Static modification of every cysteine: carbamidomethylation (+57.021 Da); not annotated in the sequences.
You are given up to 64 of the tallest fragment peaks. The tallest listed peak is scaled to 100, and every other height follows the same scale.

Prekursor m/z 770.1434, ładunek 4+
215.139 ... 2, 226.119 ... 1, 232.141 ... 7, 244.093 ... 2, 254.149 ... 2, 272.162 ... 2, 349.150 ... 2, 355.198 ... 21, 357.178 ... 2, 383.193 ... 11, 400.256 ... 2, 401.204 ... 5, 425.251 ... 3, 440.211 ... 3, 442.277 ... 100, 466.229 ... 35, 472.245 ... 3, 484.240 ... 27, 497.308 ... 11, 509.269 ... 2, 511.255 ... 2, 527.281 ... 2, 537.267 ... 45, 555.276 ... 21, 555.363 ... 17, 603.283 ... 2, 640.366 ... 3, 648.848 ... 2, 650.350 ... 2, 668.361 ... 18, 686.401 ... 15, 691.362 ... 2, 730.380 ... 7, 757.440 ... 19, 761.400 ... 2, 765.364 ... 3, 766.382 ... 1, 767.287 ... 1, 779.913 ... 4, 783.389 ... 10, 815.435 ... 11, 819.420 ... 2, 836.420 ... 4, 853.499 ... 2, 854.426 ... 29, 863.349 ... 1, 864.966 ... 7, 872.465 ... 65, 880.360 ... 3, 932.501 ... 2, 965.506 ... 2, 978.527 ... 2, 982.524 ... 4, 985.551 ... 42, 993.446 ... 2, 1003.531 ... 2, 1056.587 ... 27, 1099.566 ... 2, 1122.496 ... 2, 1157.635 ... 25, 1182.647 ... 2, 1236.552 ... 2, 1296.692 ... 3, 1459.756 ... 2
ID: SNFTDSDLLENLVAVYNSIENNKPPGVK, 0.90
PTMs: none
Bond coverage: 16 of 27
Protein: Large ribosomal subunit protein uL1c (rpl1, D1J715)
Position in protein: 177-204
Taxon: Ectocarpus siliculosus
Neutral mass: 3076.544 Da
Marked peaks:
215.139 ... 2 <?>, 226.119 ... 1 <?>, 232.141 ... 7 <?>, 244.093 ... 2 <?>, 254.149 ... 2 <?>, 272.162 ... 2 <?>, 349.150 ... 2 <b3>, 355.198 ... 21 <?>, 357.178 ... 2 <?>, 383.193 ... 11 <?>, 400.256 ... 2 <y4>, 401.204 ... 5 <?>, 425.251 ... 3 <?>, 440.211 ... 3 <?>, 442.277 ... 100 <?>, 466.229 ... 35 <?>, 472.245 ... 3 <?>, 484.240 ... 27 <?>, 497.308 ... 11 <y5>, 509.269 ... 2 <?>, 511.255 ... 2 <?>, 527.281 ... 2 <?>, 537.267 ... 45 <?>, 555.276 ... 21 <?>, 555.363 ... 17 <?>, 603.283 ... 2 <?>, 640.366 ... 3 <?>, 648.848 ... 2 <y12^2>, 650.350 ... 2 <?>, 668.361 ... 18 <?>, 686.401 ... 15 <?>, 691.362 ... 2 <?>, 730.380 ... 7 <y13^2>, 757.440 ... 19 <?>, 761.400 ... 2 <?>, 765.364 ... 3 <?>, 766.382 ... 1 <?>, 767.287 ... 1 <b7>, 779.913 ... 4 <y14^2>, 783.389 ... 10 <?>, 815.435 ... 11 <y15^2>, 819.420 ... 2 <?>, 836.420 ... 4 <?>, 853.499 ... 2 <y8>, 854.426 ... 29 <?>, 863.349 ... 1 <b8-17>, 864.966 ... 7 <y16^2>, 872.465 ... 65 <?>, 880.360 ... 3 <b8>, 932.501 ... 2 <?>, 965.506 ... 2 <y9-17>, 978.527 ... 2 <y18^2>, 982.524 ... 4 <y9>, 985.551 ... 42 <?>, 993.446 ... 2 <b9>, 1003.531 ... 2 <?>, 1056.587 ... 27 <?>, 1099.566 ... 2 <?>, 1122.496 ... 2 <b10>, 1157.635 ... 25 <?>, 1182.647 ... 2 <y11>, 1236.552 ... 2 <b11>, 1296.692 ... 3 <y12>, 1459.756 ... 2 <y13>

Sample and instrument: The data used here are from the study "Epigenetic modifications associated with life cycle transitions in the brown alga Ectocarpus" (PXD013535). The sample under study is from Ectocarpus siliculosus. Experimental condition: strain: Ec32; material: histones from isolated nuclei; extract: acid-extracted histones, SDS-PAGE gel band, protease digest. Proteolysis was carried out with trypsin. Instrument used: Q Exactive HF-X. Fragmentation used: HCD.